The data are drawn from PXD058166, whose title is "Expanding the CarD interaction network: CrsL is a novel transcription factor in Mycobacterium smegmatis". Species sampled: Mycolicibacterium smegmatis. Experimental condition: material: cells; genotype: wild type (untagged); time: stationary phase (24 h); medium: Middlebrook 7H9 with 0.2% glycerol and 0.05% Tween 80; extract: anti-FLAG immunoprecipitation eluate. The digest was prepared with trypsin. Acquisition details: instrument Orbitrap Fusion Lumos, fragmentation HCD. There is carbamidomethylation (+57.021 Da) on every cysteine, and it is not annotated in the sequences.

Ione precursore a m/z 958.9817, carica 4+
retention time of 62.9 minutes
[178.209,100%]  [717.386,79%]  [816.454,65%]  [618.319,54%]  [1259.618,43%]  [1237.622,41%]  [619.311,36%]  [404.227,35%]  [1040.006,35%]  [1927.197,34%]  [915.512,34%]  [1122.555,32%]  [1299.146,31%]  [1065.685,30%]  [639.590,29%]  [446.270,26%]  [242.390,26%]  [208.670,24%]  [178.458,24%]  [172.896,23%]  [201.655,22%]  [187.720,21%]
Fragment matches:
404.227: y4+
618.319: y6+
717.386: y7+
816.454: y8+
915.512: y9+
1237.622: b13+
619.311: b13++
Candidate sequences:
#1 VGAEVVRGPEGADPASVAFDAVDHGISAGADVVVVDTAGR (tentative, 60%)